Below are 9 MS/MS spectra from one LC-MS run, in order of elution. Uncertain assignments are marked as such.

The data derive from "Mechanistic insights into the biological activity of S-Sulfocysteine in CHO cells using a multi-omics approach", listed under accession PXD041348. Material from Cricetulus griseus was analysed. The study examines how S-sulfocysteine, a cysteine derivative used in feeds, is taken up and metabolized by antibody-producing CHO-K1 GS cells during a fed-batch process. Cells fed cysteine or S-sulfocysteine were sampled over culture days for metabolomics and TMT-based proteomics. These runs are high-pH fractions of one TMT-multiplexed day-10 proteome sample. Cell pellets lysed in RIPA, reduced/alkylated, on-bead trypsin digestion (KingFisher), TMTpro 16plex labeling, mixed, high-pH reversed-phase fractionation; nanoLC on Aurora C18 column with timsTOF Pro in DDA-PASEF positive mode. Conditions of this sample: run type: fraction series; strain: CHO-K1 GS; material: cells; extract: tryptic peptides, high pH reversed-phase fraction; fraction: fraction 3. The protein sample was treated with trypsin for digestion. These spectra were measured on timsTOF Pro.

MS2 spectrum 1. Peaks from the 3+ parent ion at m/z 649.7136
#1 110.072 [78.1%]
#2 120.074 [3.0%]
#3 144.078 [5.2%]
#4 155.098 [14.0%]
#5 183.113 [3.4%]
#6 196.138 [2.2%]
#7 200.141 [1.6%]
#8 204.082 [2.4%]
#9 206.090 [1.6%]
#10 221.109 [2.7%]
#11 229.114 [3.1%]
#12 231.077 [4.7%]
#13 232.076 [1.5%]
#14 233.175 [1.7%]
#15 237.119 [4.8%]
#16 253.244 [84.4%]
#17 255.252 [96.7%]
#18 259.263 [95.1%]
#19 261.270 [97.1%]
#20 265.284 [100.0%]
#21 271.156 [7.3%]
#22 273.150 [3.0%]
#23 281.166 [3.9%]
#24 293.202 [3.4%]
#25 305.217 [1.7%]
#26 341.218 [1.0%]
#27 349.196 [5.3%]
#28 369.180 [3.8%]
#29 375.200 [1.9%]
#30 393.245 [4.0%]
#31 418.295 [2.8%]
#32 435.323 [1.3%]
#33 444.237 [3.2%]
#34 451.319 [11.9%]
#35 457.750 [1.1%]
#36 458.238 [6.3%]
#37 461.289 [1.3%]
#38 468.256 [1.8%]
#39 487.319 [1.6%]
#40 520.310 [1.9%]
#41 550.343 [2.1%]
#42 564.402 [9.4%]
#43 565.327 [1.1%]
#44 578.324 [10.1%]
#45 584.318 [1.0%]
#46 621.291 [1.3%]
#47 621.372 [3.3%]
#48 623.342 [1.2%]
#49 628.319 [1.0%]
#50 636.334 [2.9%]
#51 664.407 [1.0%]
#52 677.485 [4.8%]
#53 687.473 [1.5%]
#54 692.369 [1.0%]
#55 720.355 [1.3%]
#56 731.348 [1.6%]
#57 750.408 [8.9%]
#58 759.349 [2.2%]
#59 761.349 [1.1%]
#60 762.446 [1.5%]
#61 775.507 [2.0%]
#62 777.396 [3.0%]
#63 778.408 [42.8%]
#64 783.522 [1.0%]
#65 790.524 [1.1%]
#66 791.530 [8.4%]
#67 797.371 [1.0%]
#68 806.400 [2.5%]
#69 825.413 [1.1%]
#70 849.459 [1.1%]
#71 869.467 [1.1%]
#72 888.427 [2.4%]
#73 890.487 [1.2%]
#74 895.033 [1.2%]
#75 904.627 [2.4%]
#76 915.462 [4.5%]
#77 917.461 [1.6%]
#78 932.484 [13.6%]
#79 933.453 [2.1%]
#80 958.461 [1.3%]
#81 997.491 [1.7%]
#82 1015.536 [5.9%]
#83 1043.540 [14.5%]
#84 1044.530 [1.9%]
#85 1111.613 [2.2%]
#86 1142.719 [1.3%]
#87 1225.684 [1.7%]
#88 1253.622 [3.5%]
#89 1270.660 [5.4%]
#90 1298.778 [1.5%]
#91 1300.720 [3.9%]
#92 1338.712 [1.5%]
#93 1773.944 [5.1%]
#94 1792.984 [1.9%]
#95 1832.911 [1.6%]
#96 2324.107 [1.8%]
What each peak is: 110.072 = imm. H, 341.218 = internal-INL, 418.295 = b1+, 451.319 = y1+, 458.238 = b5++, 550.343 = a2+, 564.402 = y2+, 578.324 = b2+, 621.372 = a3+, 677.485 = y3+, 692.369 = b9++, 750.408 = a4+, 778.408 = b4+, 791.530 = y4+, 904.627 = y5+, 915.462 = b5+, 1015.536 = a6+, 1043.540 = b6+, 1253.622 = b8-NH3+, 1270.660 = b8+, 1298.778 = y8+
Interpretation: [TMTpro]-LC[Carbamidomethyl]AEHQINLIK[TMTpro]
Conf.: 99%
Modified residues: a TMTpro tag on the N-terminus, carbamidomethylation on C2 and a TMTpro tag on K11; Monoisotopic mass: 1946.1268 Da; Observed mass: 1946.119 Da; Cleavage: one end was not made by the enzyme; Residues whose order the peaks leave open: none

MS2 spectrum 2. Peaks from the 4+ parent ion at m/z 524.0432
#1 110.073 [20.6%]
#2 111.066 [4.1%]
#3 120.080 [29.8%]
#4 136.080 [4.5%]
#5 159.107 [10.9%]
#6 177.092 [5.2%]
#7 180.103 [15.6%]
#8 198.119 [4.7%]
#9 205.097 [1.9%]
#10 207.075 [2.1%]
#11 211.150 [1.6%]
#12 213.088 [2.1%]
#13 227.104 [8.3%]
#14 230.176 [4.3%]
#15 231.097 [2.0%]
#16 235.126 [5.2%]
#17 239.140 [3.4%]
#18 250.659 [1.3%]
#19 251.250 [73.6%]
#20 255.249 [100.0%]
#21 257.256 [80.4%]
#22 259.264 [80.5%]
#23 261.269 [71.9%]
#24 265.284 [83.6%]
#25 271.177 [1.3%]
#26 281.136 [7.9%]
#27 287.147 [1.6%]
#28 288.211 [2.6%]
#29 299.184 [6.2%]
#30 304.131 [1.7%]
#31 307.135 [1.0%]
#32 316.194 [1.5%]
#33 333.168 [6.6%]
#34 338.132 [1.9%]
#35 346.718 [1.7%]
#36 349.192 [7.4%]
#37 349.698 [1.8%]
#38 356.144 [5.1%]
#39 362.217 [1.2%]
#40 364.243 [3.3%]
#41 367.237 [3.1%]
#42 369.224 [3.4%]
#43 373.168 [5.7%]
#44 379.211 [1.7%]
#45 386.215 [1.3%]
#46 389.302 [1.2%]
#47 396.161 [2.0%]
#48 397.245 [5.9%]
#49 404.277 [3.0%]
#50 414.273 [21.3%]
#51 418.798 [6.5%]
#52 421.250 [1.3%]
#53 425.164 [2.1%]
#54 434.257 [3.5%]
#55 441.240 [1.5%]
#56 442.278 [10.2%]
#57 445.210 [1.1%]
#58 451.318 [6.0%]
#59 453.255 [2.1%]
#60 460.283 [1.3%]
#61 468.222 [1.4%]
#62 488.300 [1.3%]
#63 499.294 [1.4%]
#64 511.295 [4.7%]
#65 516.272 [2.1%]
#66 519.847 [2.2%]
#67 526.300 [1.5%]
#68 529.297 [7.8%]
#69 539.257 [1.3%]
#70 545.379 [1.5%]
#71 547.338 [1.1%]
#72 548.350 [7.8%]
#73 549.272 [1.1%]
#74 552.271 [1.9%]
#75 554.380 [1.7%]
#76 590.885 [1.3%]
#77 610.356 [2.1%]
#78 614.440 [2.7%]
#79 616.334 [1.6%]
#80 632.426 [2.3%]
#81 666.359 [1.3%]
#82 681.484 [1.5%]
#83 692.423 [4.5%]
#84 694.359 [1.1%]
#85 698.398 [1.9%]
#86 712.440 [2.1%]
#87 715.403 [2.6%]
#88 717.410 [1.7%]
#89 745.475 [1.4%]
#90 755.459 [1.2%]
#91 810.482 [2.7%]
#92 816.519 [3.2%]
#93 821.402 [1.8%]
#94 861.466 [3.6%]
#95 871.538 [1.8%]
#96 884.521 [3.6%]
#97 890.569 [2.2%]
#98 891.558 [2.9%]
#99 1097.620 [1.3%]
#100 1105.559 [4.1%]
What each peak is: none
Interpretation: no confident match
Observed mass: 2092.144 Da

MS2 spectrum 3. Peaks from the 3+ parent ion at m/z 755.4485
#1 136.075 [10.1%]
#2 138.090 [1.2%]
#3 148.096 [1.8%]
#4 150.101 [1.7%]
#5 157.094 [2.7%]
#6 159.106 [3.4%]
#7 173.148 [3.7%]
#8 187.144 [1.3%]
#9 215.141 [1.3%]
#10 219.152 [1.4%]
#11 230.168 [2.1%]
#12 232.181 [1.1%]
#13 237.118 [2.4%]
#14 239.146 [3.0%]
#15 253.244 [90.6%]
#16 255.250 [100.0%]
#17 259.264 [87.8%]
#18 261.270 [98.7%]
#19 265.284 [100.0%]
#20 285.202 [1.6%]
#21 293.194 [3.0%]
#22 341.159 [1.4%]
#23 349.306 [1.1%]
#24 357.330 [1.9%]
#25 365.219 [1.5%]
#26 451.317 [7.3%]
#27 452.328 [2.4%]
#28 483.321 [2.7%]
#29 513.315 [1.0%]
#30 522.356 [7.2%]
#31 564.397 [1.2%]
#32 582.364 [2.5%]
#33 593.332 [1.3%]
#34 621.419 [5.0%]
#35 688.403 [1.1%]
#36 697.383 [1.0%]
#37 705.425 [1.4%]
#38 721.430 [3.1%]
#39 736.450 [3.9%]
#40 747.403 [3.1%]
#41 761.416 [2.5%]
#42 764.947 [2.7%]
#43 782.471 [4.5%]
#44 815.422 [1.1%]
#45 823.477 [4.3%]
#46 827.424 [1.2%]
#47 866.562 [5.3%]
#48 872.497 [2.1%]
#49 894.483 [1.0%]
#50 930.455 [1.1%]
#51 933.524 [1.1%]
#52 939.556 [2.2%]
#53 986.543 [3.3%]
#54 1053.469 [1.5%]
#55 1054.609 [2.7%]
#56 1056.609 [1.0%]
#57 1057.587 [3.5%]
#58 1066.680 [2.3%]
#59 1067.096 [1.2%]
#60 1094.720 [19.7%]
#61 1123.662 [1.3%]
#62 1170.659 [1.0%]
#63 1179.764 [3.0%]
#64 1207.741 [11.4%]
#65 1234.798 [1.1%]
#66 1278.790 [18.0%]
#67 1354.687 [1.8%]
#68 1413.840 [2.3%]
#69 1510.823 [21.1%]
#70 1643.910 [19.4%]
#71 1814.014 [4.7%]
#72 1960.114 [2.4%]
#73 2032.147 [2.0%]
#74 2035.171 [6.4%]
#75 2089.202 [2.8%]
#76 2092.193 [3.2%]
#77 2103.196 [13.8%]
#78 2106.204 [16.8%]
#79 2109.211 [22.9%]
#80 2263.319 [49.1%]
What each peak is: 136.075 = imm. Y, 451.317 = y1+, 483.321 = b3++, 522.356 = y2+, 621.419 = y3+, 721.430 = b7++, 736.450 = y4+, 764.947 = b8++, 823.477 = y5+, 866.562 = b2+, 986.543 = y6+, 1057.587 = y7+, 1170.659 = y8+, 1179.764 = a5+, 1207.741 = b5+, 1278.790 = b6+, 1510.823 = y11-NH3+, 1643.910 = b9+, 1814.014 = b11+
Interpretation: [TMTpro]-K[TMTpro]EVEIAYSDVAK[TMTpro]
Conf.: 99%
Modified residues: a TMTpro tag on the N-terminus, a TMTpro tag on K1 and a TMTpro tag on K12; Monoisotopic mass: 2263.3245 Da; Observed mass: 2263.324 Da; Cleavage: one end was not made by the enzyme; Residues whose order the peaks leave open: K1-E2

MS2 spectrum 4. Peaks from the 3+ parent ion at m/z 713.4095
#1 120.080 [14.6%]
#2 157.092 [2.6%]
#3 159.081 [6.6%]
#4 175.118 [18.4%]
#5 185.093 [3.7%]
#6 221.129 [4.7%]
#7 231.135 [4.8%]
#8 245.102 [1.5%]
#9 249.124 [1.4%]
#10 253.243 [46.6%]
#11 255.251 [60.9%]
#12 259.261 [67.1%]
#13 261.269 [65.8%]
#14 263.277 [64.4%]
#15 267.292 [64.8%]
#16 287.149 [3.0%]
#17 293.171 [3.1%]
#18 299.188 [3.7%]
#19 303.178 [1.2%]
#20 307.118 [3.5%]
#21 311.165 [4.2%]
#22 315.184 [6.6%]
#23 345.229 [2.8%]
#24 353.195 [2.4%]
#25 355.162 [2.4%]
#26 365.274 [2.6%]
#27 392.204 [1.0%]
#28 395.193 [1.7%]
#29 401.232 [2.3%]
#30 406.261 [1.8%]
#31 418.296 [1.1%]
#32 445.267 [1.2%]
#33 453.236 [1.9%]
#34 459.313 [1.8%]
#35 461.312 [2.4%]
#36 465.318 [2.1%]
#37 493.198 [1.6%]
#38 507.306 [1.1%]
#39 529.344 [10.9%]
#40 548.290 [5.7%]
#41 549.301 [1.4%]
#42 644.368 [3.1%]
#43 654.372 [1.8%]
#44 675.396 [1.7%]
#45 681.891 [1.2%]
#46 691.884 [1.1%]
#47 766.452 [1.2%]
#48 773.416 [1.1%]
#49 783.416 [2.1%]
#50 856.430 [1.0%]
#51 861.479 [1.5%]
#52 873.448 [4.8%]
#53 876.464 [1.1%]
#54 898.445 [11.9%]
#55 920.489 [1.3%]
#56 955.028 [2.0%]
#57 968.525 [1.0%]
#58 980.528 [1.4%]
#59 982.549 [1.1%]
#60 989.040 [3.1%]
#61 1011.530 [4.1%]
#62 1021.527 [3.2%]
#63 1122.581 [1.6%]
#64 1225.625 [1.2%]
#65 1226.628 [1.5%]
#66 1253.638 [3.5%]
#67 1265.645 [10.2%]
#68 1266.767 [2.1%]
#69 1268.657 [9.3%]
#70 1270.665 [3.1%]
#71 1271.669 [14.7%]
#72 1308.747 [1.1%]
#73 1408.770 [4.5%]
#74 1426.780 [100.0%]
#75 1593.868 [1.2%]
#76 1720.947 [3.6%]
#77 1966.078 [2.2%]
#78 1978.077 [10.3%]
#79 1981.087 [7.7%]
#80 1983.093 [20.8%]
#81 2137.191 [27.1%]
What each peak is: 175.118 = y1+, 401.232 = y3-H2O+, 418.296 = b1+, 548.290 = y4+, 644.368 = y8-H2O++, 675.396 = b3+, 681.891 = y9++, 856.430 = y7-NH3+, 873.448 = y7+, 982.549 = b12++
Interpretation: [TMTpro]-LQETGK[TMTpro]PLDEMLR
Conf.: 60%
Observed mass: 2137.207 Da

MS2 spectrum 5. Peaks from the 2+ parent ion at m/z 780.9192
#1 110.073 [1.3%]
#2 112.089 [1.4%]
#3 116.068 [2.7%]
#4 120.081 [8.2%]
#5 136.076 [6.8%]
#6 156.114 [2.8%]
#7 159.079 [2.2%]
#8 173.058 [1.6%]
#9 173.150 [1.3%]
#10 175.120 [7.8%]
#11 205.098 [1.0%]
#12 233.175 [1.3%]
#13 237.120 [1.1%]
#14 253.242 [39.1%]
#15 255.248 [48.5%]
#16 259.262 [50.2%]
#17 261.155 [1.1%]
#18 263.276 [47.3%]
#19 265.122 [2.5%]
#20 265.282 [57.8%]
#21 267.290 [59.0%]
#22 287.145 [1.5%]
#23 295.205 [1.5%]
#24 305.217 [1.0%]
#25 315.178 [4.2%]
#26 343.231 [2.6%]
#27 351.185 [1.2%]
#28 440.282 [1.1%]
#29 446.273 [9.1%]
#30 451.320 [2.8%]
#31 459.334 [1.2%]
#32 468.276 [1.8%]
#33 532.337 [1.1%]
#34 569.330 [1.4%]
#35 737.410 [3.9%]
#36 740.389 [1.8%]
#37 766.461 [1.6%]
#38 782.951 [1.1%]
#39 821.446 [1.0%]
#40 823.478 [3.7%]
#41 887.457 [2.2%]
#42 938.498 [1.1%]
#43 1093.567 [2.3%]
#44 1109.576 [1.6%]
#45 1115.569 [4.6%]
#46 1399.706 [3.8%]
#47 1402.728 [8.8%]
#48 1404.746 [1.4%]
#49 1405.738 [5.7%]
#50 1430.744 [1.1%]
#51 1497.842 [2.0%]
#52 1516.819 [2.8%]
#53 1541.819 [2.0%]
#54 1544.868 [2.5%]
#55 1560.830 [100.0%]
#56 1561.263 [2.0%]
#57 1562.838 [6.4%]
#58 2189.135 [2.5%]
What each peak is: 120.081 = imm. F, 136.076 = imm. Y, 175.120 = y1+, 305.217 = cleaved tag, 440.282 = a1+, 446.273 = y4+, 468.276 = b1+, 569.330 = b2+, 740.389 = b4+, 821.446 = y7+, 887.457 = b5+, 1093.567 = y10+, 1115.569 = b7+, 1560.830 = precursor+
Interpretation: [TMTpro]-YTGNFLDGTLR
Conf.: 75%
Observed mass: 1559.824 Da

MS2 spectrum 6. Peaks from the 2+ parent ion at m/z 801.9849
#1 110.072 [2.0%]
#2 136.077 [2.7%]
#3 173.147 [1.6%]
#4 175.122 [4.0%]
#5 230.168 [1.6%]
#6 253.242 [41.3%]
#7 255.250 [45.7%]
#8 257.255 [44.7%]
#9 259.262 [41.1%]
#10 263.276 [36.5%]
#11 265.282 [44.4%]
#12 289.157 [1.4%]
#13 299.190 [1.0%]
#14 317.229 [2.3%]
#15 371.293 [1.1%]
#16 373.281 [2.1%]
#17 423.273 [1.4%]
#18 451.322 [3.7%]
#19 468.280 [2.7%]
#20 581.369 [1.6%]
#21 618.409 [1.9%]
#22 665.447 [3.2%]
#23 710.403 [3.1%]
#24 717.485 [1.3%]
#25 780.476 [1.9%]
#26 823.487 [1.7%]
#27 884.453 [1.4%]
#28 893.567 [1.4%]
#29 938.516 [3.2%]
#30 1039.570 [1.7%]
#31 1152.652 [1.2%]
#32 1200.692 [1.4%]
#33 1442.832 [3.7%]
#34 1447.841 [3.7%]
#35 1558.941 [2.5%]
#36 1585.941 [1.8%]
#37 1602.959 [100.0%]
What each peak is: 136.077 = imm. Y, 451.322 = y1+, 468.280 = b1+, 581.369 = b2+, 665.447 = y3+, 710.403 = b3+, 780.476 = y4+, 823.487 = b4+, 893.567 = y5+, 938.516 = b5+, 1039.570 = b6+, 1152.652 = b7+, 1602.959 = precursor+
Interpretation: [TMTpro]-YLELDTIK[TMTpro]
Conf.: 90%
Modified residues: a TMTpro tag on the N-terminus and a TMTpro tag on K8; Monoisotopic mass: 1601.9526 Da; Observed mass: 1601.955 Da; Cleavage: one end was not made by the enzyme; Residues whose order the peaks leave open: none

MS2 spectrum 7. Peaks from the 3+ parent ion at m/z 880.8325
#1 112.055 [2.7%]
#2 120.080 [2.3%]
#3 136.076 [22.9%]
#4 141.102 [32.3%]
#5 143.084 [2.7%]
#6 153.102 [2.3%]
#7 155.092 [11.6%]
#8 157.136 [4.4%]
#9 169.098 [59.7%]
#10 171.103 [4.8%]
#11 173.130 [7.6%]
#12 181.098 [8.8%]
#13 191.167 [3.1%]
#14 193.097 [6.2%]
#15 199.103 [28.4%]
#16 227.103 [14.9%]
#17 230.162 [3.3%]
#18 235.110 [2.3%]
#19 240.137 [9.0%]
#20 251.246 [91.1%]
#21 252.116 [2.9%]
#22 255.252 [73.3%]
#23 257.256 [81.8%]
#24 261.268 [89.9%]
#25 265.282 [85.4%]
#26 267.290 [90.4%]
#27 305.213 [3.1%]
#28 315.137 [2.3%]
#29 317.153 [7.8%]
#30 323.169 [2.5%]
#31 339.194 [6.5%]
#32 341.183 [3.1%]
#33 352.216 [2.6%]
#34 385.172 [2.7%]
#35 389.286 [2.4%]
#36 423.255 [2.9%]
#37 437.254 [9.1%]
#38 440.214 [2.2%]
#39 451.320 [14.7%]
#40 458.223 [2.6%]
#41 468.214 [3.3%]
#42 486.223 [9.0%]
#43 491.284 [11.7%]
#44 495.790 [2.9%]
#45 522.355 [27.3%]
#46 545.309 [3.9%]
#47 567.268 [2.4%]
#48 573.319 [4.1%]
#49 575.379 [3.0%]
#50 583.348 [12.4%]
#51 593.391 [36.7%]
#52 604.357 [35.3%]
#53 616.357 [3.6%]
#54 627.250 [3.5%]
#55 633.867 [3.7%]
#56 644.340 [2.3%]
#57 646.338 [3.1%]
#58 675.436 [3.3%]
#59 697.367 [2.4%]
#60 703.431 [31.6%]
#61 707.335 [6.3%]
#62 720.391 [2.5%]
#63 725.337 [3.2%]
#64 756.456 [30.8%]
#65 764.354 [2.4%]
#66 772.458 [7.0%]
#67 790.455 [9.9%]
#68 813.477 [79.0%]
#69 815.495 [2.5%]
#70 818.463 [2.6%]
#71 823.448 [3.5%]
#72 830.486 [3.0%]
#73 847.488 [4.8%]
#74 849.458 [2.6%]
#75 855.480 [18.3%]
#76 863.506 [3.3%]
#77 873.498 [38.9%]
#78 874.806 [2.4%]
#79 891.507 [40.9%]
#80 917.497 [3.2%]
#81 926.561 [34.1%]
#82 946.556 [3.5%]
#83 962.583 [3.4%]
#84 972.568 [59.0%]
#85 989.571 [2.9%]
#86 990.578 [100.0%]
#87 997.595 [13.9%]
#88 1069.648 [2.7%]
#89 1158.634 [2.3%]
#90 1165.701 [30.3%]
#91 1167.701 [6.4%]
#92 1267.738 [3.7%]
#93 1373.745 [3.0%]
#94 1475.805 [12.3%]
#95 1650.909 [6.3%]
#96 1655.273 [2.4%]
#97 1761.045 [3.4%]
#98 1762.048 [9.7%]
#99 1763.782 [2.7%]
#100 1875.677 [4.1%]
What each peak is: 136.076 = imm. Y, 141.102 = internal-PA-CO, 169.098 = internal-PA, 227.103 = internal-PE, 305.213 = cleaved tag, 341.183 = internal-ATPA, 385.172 = internal-PESA, 451.320 = y1+, 491.284 = b2+, 522.355 = y2+, 575.379 = y3-H2O+, 583.348 = y9++, 593.391 = y3+, 604.357 = b3+, 633.867 = y10++, 675.436 = a4+, 703.431 = b4+, 756.456 = y4+, 772.458 = b5-H2O+, 790.455 = b5+, 813.477 = y5+, 873.498 = b6-H2O+, 891.507 = b6+, 917.497 = y16-NH3++, 926.561 = y6+, 962.583 = a7+, 972.568 = b7-H2O+, 990.578 = b7+, 997.595 = y7+, 1165.701 = y9+, 1475.805 = b12+, 1650.909 = y14+
Interpretation: [TMTpro]-ADLVSTVPESATPAALGYAAK[TMTpro]
Conf.: 99%
Modified residues: a TMTpro tag on the N-terminus and a TMTpro tag on K21; Monoisotopic mass: 2639.4667 Da; Observed mass: 2639.476 Da; Cleavage: one end was not made by the enzyme; Residues whose order the peaks leave open: A1-D2, P8-A11, P13-A14

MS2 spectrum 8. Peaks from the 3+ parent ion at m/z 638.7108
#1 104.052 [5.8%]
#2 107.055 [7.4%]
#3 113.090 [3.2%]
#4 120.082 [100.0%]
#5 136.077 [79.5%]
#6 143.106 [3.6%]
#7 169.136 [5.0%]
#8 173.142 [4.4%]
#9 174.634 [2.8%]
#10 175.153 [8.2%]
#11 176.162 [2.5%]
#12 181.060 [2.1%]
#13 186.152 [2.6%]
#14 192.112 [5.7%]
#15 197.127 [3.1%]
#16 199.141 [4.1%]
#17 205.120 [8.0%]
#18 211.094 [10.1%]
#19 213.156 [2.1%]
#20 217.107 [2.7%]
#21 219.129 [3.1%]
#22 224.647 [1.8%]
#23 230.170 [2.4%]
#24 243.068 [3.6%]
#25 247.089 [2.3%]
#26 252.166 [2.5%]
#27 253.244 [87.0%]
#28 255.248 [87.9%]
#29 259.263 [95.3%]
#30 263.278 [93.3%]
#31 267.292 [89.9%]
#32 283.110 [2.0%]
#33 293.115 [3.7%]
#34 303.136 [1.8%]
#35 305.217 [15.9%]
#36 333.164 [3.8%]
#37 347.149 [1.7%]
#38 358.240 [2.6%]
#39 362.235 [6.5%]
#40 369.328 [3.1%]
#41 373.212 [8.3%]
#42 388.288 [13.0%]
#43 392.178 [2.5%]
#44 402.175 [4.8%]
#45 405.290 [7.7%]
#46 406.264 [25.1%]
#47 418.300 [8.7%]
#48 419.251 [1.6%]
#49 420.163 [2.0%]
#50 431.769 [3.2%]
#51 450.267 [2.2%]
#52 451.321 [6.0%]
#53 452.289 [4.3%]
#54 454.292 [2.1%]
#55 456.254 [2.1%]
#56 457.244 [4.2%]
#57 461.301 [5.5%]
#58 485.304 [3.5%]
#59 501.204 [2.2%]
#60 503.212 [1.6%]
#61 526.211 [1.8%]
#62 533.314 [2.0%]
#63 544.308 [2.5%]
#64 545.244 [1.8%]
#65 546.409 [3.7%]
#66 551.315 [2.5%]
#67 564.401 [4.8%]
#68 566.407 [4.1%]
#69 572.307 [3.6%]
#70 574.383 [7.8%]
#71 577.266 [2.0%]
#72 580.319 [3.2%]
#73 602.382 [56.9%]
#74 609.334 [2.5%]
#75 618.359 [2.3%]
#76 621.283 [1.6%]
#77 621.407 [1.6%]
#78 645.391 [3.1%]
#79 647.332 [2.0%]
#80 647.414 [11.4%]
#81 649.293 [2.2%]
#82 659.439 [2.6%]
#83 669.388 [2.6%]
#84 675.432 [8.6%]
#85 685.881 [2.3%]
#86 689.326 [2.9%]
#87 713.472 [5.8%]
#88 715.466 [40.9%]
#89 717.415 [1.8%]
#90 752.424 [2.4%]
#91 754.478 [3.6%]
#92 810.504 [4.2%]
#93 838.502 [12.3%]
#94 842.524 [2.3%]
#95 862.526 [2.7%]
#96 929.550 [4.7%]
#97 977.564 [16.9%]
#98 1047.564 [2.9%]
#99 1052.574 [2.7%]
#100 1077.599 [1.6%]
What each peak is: 120.082 = imm. F, 136.077 = imm. Y, 406.264 = b1+, 451.321 = y1+, 485.304 = b2-H2O+, 564.401 = y2+, 572.307 = internal-PVLFD, 574.383 = a3+, 602.382 = b3+, 675.432 = y3+, 715.466 = b4+, 838.502 = y4+, 862.526 = b5+, 977.564 = b6+, 1052.574 = y6+
Interpretation: [TMTpro]-TPVLFDVYE[Dehydrated]IK[TMTpro]
Conf.: 90%
Modified residues: a TMTpro tag on the N-terminus, dehydration on E9 and a TMTpro tag on K11; Monoisotopic mass: 1913.1159 Da; Observed mass: 1913.111 Da; Residues whose order the peaks leave open: P2-V3

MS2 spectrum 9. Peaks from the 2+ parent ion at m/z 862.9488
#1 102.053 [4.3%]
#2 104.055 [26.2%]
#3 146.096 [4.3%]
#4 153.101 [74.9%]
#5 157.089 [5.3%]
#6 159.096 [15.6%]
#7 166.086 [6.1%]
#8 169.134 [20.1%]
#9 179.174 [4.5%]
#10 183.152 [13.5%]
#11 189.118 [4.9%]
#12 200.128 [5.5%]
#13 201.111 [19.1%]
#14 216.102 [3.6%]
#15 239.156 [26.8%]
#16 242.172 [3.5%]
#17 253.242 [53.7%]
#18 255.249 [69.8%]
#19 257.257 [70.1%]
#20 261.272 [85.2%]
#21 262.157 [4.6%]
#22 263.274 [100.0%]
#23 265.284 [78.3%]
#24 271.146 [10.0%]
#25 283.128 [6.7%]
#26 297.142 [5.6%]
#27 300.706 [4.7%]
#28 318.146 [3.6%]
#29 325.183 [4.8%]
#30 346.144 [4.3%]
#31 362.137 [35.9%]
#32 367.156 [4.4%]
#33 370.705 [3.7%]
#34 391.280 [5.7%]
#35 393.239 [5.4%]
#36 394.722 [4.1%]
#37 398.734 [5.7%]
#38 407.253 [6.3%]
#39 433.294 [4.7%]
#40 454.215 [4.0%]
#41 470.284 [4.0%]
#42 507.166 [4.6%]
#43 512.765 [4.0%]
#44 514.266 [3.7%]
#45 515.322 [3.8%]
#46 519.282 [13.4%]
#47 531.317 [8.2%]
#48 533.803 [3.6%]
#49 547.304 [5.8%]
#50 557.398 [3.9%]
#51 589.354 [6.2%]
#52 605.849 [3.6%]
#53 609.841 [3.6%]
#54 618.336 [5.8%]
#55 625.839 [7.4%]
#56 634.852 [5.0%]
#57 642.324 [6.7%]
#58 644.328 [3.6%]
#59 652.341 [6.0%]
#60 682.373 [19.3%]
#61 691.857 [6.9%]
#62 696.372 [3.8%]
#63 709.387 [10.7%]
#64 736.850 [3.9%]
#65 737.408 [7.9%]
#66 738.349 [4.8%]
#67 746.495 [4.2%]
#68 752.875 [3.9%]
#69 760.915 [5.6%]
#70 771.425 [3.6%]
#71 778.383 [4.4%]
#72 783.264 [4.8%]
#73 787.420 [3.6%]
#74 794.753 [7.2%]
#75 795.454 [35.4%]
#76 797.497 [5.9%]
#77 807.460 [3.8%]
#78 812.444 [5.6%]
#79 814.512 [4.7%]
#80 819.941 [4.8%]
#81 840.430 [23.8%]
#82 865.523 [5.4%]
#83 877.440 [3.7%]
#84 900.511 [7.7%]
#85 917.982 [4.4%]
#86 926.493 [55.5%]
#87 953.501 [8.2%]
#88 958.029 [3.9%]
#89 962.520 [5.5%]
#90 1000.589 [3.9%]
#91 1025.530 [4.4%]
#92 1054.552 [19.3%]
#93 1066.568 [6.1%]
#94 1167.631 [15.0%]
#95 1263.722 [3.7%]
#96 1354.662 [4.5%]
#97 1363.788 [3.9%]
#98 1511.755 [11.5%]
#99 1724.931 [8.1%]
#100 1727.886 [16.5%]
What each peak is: 362.137 = y3+, 682.373 = b3+, 795.454 = b4+, 926.493 = b5+, 1054.552 = b6+, 1167.631 = b7+
Interpretation: [TMTpro]-VDYIMQLPVPMD
Conf.: 98%
Modified residues: a TMTpro tag on the N-terminus; Monoisotopic mass: 1723.8850 Da; Observed mass: 1723.883 Da; Cleavage: one end was not made by the enzyme; Residues whose order the peaks leave open: V1-Y3, P8-V9, P10-D12